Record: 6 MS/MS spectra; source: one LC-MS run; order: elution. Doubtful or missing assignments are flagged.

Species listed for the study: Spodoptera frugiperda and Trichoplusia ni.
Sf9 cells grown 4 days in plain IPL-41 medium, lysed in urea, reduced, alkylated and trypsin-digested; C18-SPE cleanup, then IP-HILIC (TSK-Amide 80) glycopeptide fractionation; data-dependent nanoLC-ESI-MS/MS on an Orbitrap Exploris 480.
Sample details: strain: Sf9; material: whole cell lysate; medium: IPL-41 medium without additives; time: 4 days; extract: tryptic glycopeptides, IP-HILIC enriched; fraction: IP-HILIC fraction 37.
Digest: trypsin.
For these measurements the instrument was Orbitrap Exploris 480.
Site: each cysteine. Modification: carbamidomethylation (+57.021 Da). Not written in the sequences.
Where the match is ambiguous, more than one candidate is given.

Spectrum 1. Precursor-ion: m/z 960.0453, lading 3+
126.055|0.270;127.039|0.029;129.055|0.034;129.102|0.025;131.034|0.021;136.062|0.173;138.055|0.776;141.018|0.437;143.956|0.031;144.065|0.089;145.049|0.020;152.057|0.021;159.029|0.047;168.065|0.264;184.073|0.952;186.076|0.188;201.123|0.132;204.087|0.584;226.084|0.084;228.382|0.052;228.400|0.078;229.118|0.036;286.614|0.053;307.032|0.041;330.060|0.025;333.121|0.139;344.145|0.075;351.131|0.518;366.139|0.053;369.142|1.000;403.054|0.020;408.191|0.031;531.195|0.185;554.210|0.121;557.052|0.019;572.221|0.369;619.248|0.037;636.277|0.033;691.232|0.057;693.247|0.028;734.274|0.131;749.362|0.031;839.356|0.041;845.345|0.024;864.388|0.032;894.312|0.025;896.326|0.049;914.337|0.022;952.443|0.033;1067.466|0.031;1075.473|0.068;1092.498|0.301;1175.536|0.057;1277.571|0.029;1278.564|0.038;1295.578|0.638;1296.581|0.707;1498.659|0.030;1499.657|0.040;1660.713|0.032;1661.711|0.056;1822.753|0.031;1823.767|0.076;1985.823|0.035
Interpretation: unassigned

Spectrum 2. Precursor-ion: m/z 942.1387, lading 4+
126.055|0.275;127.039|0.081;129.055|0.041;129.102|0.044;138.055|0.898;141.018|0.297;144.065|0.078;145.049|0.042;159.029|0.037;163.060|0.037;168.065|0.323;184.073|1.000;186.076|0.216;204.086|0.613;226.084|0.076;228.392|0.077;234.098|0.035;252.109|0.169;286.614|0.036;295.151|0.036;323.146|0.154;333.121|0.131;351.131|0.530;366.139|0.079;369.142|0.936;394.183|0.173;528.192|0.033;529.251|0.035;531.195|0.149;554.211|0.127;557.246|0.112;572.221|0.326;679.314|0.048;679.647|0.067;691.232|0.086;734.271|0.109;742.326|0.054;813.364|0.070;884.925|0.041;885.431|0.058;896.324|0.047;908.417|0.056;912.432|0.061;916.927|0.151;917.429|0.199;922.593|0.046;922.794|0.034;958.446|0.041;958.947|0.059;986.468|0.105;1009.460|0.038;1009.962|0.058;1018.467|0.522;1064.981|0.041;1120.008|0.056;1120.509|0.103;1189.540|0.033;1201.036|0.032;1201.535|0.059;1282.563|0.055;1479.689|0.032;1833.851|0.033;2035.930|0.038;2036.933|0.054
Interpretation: GGHAAYGQAVNYHM(+15.99)VN(+1930.69)K as its M+2 isotope [90%]
Calculated mass: 3762.5347 Da; Matched intensity: 47%; Cleavages seen: 8 of 16; Residues whose order the peaks leave open: G1-H3, G7-Q8, N11-Y12, H13-K17
Peak annotations:
- y1-H2O, 129.102
- HexNAc fragment, 138.055
- HexNAc fragment, 144.065
- HexNAc-2H2O, 168.065
- HexNAc-H2O, 186.076
- HexNAc, 204.086
- b3-H2O, 234.098
- b3, 252.109
- a4, 295.151
- b4, 323.146
- HexHexNAc, 366.139
- b5, 394.183
- Hex2HexNAc, 528.192
- a6, 529.251
- b6, 557.246
- Y1+++, 679.314
- Y1+++ isotope, 679.647
- b8, 742.326
- b9, 813.364
- b10, 912.432
- Y0++, 916.927
- Y0++ isotope, 917.429
- Y1++, 1018.467
- Y2++, 1120.008
- Y2++ isotope, 1120.509
- b12, 1189.540
- Y3++, 1201.036
- Y3++ isotope, 1201.535
- Y1, 2035.930
- Y1 isotope, 2036.933

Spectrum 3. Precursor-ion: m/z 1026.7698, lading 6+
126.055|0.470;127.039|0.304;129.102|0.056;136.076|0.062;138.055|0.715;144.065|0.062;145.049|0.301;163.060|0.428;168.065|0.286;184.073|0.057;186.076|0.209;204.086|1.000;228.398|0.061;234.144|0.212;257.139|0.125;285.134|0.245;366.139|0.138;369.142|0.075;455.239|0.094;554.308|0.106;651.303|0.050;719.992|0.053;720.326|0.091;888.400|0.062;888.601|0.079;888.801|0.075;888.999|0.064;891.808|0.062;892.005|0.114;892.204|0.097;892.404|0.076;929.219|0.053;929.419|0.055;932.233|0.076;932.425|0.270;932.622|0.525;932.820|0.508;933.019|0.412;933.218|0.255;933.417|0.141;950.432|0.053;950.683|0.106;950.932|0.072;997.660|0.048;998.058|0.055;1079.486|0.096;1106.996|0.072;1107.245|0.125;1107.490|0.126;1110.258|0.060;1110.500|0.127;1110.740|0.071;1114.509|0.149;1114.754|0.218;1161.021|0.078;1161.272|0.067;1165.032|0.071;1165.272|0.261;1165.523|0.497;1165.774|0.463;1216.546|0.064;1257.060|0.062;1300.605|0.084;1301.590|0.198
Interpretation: unassigned

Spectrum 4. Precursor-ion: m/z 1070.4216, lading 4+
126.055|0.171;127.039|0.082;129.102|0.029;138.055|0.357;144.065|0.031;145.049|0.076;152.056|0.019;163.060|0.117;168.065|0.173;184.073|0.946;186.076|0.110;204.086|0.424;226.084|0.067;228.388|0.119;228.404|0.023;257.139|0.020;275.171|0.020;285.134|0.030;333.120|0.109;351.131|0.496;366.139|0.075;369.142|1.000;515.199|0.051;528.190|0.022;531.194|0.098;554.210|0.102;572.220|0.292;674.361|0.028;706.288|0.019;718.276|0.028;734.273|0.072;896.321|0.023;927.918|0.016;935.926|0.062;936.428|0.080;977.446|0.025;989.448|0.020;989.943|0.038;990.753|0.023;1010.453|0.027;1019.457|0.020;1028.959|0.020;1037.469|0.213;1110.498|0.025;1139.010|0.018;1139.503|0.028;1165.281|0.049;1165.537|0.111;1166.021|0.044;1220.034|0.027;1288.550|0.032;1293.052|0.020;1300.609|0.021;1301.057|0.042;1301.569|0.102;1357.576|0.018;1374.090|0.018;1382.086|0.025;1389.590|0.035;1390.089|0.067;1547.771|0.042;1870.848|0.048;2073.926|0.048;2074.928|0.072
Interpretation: NMTEMVKPCFSAAEQK carrying about 2408 Da of N-glycan of unsettled composition [90%]
Peak annotations:
- y1-H2O, 129.102
- HexNAc fragment, 138.055
- HexNAc fragment, 144.065
- HexNAc-2H2O, 168.065
- HexNAc-H2O, 186.076
- HexNAc, 204.086
- y2, 275.171
- HexHexNAc, 366.139
- Hex2HexNAc, 528.190
- b6, 706.288
- Y0++, 935.926
- Y0++ isotope, 936.428
- y9-H2O, 1019.457
- y9, 1037.469
- Y2++, 1139.010
- Y2++ isotope, 1139.503
- Y3++, 1220.034
- Y4++, 1301.057
- Y4++ isotope, 1301.569
- Y5++, 1382.086
- Y0, 1870.848
- Y1, 2073.926
- Y1 isotope, 2074.928

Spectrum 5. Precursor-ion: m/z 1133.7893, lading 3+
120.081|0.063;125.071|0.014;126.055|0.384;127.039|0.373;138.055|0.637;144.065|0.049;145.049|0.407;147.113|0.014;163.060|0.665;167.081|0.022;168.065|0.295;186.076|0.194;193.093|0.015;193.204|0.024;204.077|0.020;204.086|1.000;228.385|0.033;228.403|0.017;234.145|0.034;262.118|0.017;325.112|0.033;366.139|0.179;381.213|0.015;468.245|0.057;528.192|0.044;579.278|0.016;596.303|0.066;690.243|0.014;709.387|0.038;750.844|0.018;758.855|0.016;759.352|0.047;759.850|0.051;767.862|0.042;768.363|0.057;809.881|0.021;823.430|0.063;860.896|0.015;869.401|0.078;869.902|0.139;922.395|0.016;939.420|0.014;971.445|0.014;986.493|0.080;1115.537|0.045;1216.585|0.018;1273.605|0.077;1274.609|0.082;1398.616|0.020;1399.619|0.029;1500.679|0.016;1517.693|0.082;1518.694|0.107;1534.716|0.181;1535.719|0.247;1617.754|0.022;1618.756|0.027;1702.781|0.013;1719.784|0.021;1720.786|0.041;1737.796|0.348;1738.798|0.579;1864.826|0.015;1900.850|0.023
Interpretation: FN(+1864.63)GTEYNIQSFSK [90%]
Calculated mass: 3398.3441 Da; Matched intensity: 65%; Cleavages seen: 11 of 12; Residues whose order the peaks leave open: F1-N2
Peak annotations:
- F immonium, 120.081
- HexNAc fragment, 138.055
- HexNAc fragment, 144.065
- y1, 147.113
- HexNAc-2H2O, 168.065
- HexNAc-H2O, 186.076
- HexNAc, 204.086
- y2, 234.145
- b2, 262.118
- HexHexNAc, 366.139
- y3, 381.213
- y4, 468.245
- Hex2HexNAc, 528.192
- y5-NH3, 579.278
- y5, 596.303
- y6, 709.387
- Y0++, 767.862
- Y0++ isotope, 768.363
- y7, 823.430
- Y1++, 869.401
- Y1++ isotope, 869.902
- b8-NH3, 922.395
- b8, 939.420
- y8, 986.493
- y9, 1115.537
- y10, 1216.585
- y11, 1273.605
- y11 isotope, 1274.609
- Y0, 1534.716
- Y0 isotope, 1535.719
- Y1, 1737.796
- Y1 isotope, 1738.798

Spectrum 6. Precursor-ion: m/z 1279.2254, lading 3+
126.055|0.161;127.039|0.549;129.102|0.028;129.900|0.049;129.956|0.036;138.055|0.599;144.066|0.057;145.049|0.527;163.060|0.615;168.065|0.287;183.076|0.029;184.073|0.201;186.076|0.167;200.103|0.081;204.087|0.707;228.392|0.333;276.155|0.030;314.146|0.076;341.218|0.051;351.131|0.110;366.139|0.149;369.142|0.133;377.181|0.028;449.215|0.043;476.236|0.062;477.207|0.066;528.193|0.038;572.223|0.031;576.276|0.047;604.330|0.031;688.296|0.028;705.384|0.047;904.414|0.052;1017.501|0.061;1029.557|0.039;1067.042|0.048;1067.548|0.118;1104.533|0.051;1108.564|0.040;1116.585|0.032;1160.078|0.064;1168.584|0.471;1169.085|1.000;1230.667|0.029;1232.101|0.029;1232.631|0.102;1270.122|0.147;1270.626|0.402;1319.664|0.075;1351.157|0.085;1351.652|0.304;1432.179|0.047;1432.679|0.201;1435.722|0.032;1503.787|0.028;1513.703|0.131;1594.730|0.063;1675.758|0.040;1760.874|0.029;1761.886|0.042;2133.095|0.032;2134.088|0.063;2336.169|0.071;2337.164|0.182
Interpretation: AQNYVEQALSPN(+1702.58)LTKAEEK [90%]
Calculated mass: 3834.6563 Da; Matched intensity: 58%; Cleavages seen: 11 of 18; Residues whose order the peaks leave open: A1-Q2, E6-A8, P11-L13, A16-E17, E18-K19
Peak annotations:
- y1-H2O, 129.102
- HexNAc fragment, 138.055
- HexNAc fragment, 144.066
- HexNAc-2H2O, 168.065
- b2-NH3, 183.076
- HexNAc-H2O, 186.076
- b2, 200.103
- HexNAc, 204.087
- y2, 276.155
- b3, 314.146
- HexHexNAc, 366.139
- internal-NYV, 377.181
- a4, 449.215
- y4, 476.236
- b4, 477.207
- Hex2HexNAc, 528.193
- b5, 576.276
- y5, 604.330
- b6-NH3, 688.296
- y6, 705.384
- b8, 904.414
- b9, 1017.501
- y9, 1029.557
- Y0++, 1067.042
- Y0++ isotope, 1067.548
- b10, 1104.533
- y10, 1116.585
- Y1++, 1168.584
- Y1++ isotope, 1169.085
- Y2++, 1270.122
- Y2++ isotope, 1270.626
- Y3++, 1351.157
- Y4++, 1432.179
- Y0, 2133.095
- Y0 isotope, 2134.088
- Y1, 2336.169
- Y1 isotope, 2337.164